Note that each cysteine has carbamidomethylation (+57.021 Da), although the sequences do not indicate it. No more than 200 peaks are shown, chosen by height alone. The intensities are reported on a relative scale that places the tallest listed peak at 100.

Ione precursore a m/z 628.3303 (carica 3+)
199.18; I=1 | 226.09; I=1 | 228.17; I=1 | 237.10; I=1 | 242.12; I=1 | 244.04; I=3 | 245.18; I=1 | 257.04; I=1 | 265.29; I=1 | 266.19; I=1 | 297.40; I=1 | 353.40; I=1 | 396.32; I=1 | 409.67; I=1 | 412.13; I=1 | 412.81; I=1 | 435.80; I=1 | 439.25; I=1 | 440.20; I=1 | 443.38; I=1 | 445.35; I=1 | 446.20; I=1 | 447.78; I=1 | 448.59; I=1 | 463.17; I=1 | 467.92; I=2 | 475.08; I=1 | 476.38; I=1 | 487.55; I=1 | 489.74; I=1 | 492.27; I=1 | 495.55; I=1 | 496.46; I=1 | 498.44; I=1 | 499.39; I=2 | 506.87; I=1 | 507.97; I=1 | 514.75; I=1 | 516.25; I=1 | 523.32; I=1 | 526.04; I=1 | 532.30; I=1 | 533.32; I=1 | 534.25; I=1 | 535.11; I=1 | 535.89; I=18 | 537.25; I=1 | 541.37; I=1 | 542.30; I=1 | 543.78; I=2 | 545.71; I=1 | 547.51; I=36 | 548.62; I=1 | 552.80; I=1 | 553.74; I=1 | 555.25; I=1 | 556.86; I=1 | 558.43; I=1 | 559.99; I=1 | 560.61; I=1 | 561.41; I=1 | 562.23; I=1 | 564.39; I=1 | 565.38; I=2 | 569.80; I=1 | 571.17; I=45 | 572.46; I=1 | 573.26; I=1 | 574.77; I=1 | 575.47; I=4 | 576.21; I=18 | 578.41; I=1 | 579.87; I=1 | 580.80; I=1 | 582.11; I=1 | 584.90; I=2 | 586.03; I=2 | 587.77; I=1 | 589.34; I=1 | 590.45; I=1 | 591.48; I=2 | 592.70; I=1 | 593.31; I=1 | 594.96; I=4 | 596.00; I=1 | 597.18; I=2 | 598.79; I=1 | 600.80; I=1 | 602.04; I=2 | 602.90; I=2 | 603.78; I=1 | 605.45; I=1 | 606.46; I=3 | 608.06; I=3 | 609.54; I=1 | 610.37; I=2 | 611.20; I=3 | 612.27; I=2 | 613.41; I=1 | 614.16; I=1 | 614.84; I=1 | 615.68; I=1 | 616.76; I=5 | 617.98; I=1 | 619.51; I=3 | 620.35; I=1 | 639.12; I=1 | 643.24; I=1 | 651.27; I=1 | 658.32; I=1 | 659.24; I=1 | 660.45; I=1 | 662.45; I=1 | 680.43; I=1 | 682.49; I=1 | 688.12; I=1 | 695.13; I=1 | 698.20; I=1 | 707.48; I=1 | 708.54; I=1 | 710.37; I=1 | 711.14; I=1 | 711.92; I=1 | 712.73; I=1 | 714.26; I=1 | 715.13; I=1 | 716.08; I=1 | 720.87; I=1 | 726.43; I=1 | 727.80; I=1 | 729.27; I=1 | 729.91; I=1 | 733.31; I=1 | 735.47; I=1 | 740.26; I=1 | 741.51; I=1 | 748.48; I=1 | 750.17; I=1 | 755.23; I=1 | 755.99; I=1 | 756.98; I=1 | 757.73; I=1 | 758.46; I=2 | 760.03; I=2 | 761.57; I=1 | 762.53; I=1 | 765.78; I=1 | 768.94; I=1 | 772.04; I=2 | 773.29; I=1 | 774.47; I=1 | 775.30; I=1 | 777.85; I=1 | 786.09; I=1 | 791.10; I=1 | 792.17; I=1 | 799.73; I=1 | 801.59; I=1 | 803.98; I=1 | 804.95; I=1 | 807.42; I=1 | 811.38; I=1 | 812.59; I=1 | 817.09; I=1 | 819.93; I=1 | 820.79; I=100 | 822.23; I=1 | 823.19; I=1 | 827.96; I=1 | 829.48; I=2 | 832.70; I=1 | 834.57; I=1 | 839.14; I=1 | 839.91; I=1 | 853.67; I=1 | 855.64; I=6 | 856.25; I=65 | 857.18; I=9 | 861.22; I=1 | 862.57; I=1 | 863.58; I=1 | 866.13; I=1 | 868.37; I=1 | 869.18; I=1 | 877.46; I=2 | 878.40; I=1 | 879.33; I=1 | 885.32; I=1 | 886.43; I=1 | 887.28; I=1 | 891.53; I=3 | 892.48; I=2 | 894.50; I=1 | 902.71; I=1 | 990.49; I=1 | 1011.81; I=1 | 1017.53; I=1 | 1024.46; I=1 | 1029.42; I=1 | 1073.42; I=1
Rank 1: TAAPEETSTTPSPQKIPK
Posterior probability: 0.90
Could also be: none
PTMs: none
Elemental formula: C81H135N21O30
Precursor error: +0.4 ppm
Bond coverage: 4 of 17
Species: Mus musculus
Stretches of unproven order: E5-K18
Peak identities: 547.51 y15(3+), 571.17 y16(3+), 594.96 y17(3+), 772.04 y14(2+), 820.79 y15(2+) or b16(2+), 856.25 y16(2+), 891.53 y17(2+)

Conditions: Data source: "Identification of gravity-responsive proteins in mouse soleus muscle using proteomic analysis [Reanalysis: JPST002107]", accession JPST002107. Sample from Mus musculus. Sample details: strain: C57BL/6J; material: soleus muscle; treatment: hypergravity. Peptides were produced with trypsin as the protease. The mass spectrometer used for acquisition was LTQ Orbitrap Elite. Fragment tolerance: 0.5 m/z.